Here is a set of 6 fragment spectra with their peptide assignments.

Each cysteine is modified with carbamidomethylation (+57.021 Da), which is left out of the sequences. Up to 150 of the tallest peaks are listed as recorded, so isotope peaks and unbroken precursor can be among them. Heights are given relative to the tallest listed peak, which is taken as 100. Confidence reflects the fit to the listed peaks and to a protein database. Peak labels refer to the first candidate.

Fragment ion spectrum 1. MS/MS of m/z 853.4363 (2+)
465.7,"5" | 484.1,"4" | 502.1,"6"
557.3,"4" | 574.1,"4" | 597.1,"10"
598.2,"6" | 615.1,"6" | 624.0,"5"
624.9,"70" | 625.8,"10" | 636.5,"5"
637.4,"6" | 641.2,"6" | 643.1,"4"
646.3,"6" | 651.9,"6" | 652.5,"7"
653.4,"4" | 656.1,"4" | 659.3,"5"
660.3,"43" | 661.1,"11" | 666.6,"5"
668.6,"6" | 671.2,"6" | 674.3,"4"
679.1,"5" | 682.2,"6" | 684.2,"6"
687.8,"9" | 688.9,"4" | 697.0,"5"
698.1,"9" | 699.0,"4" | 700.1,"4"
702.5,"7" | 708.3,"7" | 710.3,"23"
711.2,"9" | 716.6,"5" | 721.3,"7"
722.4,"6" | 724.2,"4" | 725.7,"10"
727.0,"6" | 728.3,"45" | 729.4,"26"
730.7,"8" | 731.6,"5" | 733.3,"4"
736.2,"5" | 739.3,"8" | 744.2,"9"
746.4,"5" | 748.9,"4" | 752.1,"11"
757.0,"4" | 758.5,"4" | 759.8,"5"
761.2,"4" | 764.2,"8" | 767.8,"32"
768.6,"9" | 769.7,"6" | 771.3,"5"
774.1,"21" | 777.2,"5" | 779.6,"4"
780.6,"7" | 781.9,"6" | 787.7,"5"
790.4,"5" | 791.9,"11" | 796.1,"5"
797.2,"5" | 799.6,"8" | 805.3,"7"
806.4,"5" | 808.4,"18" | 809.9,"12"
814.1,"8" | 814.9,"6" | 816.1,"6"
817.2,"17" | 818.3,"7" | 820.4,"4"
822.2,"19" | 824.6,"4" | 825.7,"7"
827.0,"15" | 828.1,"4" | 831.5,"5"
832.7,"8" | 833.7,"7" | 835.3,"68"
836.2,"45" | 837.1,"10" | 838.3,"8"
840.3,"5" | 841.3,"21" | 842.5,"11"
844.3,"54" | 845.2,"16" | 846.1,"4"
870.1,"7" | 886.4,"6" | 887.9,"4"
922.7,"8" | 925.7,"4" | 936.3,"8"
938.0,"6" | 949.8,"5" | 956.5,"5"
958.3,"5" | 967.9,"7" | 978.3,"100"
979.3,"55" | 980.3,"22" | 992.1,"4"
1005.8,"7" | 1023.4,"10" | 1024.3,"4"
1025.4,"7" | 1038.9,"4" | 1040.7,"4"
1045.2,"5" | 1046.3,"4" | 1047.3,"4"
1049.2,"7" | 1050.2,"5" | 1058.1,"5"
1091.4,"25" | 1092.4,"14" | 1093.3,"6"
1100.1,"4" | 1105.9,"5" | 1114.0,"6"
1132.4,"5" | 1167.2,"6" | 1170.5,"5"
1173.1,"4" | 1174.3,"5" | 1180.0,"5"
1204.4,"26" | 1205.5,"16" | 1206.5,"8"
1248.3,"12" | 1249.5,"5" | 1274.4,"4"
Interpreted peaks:
- y(9)+, 978.3
- y(9)+ isotope, 979.3
- precursor-H2O++, 844.3
- b(7)+, 728.3
- b(7)+ isotope, 729.4
- y(11)+, 1204.4
- y(10)+, 1091.4
- b(7)-H2O+, 710.3
- y(11)+ isotope, 1205.5
- y(10)+ isotope, 1092.4
- y(7)+, 752.1
- b(6)-H2O+, 597.1
- b(7)-H2O+ isotope, 711.2
- b(5)+, 502.1
- b(6)+, 615.1
- b(11)+, 1174.3
- b(5)-H2O+, 484.1
Putative IDs:
1) EGDTVLLPEYGGSQLK (confidence 98%)

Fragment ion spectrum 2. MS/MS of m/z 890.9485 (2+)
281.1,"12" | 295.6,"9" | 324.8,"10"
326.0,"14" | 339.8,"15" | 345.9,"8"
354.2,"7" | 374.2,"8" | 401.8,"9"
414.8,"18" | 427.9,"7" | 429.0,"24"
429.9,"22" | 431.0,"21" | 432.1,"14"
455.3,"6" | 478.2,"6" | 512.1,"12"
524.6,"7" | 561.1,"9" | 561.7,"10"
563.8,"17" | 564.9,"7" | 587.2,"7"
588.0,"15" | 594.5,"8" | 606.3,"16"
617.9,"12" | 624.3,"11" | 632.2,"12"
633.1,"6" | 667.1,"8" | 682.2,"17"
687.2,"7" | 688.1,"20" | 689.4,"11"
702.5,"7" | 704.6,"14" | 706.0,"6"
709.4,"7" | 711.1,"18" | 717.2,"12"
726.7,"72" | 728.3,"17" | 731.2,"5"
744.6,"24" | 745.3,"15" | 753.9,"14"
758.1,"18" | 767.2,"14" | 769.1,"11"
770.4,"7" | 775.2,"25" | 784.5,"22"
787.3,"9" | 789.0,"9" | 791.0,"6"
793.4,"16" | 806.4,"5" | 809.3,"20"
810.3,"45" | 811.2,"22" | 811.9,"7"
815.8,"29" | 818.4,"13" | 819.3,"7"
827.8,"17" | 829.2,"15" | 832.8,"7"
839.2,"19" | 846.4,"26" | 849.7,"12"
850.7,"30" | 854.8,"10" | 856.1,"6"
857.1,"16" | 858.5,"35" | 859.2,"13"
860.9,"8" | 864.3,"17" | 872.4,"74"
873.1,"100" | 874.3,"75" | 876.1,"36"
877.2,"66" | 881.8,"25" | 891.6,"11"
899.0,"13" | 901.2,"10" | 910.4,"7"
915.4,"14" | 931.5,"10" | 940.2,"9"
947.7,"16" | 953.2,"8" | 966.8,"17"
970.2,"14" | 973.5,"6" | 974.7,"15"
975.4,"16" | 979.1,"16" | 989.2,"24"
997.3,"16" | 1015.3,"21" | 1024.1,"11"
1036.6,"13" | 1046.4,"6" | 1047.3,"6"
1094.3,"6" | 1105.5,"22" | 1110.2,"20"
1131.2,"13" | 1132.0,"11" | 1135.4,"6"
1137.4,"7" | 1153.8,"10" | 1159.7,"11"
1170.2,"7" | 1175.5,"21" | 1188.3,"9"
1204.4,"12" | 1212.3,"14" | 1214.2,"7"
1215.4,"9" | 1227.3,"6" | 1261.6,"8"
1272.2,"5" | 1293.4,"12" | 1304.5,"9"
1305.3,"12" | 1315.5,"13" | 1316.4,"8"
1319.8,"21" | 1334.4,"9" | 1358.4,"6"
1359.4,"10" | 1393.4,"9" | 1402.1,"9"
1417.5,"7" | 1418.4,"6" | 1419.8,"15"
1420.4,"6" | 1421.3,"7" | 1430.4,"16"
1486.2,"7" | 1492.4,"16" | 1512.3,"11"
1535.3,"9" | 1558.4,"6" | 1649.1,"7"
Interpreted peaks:
- y(8)+, 846.4
- precursor-H2O++, 881.8
- y(11)+, 1175.5
- b(5)+, 606.3
- y(7)+, 745.3
- b(9)+, 1036.6
- b(12)-H2O+, 1315.5
- b(6)-H2O+, 717.2
- y(12)+, 1304.5
- b(12)-H2O+ isotope, 1316.4
- y(13)++, 709.4
- b(7)+, 806.4
Putative IDs:
1) DM[+15.9949]TLEEAETLALSTLK (confidence 90%)

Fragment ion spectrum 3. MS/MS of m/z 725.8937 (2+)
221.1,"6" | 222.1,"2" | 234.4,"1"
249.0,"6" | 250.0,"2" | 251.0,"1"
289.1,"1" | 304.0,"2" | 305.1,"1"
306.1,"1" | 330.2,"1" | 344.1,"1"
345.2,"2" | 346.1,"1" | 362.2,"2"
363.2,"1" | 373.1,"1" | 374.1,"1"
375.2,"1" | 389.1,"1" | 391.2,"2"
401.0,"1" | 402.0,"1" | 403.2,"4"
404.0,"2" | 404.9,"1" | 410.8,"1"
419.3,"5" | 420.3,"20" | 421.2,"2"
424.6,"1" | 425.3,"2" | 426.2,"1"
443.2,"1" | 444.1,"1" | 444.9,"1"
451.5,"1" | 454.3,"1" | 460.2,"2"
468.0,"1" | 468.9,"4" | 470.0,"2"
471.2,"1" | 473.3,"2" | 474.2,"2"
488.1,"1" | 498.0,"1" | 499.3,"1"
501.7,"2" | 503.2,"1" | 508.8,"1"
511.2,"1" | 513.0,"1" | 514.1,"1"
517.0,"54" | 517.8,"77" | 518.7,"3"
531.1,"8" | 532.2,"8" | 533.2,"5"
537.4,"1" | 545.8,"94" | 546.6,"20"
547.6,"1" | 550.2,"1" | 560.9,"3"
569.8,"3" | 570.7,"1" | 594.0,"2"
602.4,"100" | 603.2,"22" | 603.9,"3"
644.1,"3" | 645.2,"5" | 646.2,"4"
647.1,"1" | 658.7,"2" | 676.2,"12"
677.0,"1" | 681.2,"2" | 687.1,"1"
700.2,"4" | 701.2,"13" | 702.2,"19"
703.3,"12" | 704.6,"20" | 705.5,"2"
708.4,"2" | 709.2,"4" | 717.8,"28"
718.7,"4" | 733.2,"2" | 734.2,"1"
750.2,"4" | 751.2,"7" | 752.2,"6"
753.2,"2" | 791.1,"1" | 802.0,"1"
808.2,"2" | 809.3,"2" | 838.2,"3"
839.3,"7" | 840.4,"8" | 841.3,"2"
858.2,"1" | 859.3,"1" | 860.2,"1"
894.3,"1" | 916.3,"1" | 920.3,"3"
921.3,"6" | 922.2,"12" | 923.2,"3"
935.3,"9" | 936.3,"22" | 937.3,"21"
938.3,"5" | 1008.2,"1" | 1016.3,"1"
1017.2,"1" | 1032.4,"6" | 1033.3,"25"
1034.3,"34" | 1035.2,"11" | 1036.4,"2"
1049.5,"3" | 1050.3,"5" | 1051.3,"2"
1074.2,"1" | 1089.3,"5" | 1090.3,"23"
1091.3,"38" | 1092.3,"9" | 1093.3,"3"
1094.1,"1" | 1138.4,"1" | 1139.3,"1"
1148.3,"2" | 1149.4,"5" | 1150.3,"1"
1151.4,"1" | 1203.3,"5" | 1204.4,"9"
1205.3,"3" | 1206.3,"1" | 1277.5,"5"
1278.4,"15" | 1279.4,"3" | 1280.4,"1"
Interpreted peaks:
- y(9)++, 517.0
- precursor-NH3++, 717.8
- y(6)+, 701.2
- y(8)+, 935.3
- y(4)+, 531.1
- b(2)+, 249.0
- a(2)+, 221.1
- b(4)+, 419.3
- y(3)+, 403.2
- b(9)+, 920.3
- a(4)+, 391.2
- b(3)+, 362.2
- y(2)+, 304.0
Putative IDs:
1) TFLGPPHGIQVER (confidence 90%)

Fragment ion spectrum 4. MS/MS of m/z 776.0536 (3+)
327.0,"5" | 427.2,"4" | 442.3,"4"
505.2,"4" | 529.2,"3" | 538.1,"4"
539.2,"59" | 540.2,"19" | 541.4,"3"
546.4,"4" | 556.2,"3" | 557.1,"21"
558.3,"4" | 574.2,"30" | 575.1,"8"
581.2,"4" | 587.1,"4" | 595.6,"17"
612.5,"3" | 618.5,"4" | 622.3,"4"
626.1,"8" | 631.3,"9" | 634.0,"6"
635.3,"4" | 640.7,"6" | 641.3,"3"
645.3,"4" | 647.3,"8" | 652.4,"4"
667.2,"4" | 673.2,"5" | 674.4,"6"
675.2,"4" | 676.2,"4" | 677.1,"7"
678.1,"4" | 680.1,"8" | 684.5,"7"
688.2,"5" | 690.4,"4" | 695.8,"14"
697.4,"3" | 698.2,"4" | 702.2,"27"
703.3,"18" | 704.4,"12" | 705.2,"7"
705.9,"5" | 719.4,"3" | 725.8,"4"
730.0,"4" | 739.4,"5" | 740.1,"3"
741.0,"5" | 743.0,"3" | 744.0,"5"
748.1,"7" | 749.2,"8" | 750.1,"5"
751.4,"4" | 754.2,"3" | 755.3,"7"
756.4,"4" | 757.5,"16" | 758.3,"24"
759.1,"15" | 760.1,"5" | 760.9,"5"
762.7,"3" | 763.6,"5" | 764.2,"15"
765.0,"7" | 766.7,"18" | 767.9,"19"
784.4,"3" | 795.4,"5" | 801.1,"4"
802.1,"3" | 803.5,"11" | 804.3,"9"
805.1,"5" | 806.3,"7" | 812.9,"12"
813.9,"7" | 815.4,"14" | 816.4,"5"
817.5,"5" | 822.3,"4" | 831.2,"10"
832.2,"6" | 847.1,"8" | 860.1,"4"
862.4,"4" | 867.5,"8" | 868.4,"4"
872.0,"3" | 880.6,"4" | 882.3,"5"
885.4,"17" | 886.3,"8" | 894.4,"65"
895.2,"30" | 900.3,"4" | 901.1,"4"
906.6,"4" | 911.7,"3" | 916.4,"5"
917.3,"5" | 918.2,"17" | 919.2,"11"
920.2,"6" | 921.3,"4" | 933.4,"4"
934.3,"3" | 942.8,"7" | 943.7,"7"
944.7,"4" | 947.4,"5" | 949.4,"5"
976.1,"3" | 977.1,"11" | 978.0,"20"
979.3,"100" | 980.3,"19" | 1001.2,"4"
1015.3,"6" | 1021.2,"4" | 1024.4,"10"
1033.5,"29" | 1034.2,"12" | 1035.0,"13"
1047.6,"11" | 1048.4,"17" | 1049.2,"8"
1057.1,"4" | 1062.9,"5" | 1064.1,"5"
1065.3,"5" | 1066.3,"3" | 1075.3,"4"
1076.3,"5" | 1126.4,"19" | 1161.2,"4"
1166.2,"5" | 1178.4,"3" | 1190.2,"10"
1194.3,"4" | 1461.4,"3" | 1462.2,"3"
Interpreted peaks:
- b(15)++, 894.4
- y(5)+, 539.2
- y(18)++, 1033.5
- y(6)+, 702.2
- y(5)+ isotope, 540.2
- y(8)+, 918.2
- y(9)-NH3+ or b(18)++, 1048.4
- b(15)-H2O++, 885.4
- b(12)-H2O++, 695.8
- b(14)++ or y(14)-H2O++, 812.9
- y(8)+ isotope, 919.2
- y(7)+ or b(7)+, 831.2
- y(18)-H2O++, 1024.4
- b(11)++, 631.3
Putative IDs:
1) M[+15.9949]IPTKPM[+15.9949]TVETFSEYPPLGR (confidence 98%)

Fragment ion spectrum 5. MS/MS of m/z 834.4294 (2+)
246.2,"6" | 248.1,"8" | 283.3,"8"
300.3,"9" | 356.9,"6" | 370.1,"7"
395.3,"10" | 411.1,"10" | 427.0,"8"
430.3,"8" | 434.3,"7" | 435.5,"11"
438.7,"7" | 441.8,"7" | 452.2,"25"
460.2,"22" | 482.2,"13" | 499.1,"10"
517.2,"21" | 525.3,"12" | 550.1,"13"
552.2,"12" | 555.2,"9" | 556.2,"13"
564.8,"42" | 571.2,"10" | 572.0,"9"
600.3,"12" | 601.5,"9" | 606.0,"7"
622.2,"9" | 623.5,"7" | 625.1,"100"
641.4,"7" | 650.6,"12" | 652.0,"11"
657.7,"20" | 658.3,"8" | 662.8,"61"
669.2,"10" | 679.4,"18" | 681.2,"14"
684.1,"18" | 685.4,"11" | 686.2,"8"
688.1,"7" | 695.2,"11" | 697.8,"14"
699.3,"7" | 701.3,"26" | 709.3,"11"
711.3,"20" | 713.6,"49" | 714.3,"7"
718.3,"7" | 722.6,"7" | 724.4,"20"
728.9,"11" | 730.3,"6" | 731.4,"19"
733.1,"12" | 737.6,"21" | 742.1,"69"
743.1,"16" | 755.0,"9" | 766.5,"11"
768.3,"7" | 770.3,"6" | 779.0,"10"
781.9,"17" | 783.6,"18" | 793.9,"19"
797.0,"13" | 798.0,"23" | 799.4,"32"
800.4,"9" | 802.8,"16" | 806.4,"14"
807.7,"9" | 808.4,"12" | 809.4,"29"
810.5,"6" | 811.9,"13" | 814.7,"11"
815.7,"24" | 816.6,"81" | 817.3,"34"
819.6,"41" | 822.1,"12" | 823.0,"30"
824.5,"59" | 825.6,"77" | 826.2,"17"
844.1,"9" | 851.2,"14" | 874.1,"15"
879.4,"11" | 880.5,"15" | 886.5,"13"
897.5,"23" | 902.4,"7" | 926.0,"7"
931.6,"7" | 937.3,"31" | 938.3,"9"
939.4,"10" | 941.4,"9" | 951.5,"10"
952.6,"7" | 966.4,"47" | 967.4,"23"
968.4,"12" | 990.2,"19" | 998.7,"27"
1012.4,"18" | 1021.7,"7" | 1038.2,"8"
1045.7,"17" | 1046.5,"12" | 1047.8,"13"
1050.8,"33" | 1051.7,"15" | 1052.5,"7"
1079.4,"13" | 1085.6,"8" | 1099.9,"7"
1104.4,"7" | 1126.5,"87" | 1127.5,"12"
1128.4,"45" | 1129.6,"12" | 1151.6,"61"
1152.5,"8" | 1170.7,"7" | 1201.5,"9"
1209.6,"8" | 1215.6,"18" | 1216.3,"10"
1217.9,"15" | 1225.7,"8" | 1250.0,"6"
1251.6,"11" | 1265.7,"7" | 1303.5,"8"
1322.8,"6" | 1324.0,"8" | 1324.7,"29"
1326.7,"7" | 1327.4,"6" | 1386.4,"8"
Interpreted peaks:
- precursor-H2O++, 825.6
- y(11)+, 1151.6
- y(8)+, 824.5
- y(10)+, 1050.8
- y(9)+, 937.3
- y(4)+, 452.2
- b(5)+, 517.2
- b(7)+, 731.4
- y(10)+ isotope, 1051.7
- b(6)-H2O+, 600.3
- y(7)+, 709.3
- y(3)+, 395.3
- y(6)+, 622.2
- y(9)+ isotope, 938.3
- b(9)-H2O+, 941.4
- b(11)-H2O+, 1085.6
- y(11)+ isotope, 1152.5
- y(2)+, 248.1
- y(4)-H2O+, 434.3
- a(9)+, 931.6
Putative IDs:
1) STNTLTIIDSGIGM[+15.9949]TK (confidence 99%)

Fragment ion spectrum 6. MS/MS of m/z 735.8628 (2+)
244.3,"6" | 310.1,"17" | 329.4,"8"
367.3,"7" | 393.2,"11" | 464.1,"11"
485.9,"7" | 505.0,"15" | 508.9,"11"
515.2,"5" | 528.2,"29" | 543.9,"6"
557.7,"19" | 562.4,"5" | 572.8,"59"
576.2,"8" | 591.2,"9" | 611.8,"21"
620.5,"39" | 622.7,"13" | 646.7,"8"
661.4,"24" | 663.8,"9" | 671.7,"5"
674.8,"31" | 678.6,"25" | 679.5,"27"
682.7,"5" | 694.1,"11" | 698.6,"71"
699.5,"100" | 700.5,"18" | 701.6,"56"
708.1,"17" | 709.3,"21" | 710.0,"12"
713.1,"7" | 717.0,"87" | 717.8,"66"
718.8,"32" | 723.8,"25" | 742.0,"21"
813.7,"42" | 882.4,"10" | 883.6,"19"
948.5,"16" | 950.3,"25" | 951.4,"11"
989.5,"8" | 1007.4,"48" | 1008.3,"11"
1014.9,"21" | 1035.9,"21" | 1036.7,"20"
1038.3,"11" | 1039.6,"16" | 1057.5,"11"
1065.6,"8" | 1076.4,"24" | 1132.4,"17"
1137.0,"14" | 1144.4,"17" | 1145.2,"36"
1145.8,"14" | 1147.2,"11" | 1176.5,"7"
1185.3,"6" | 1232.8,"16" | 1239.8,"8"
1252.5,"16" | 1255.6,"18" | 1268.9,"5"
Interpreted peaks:
- y(11)++, 572.8
- y(10)+, 1007.4
- y(9)+, 950.3
- y(6)+, 661.4
- b(3)-NH3+, 310.1
- y(11)+, 1144.4
- y(9)+ isotope, 951.4
- y(10)+ isotope, 1008.3
- b(4)+, 464.1
- b(10)+, 1038.3
- b(6)-NH3+, 591.2
- y(10)-H2O+, 989.5
- y(5)+, 562.4
Putative IDs:
1) NVIHGSDSVESAQK (confidence 99%)

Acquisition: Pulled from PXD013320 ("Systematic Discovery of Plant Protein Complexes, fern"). The sample derives from Ceratopteris richardii. Digest: trypsin. Measurements were performed with Orbitrap Fusion as the instrument. Low-resolution MS/MS; allow 0.5 m/z on fragment masses.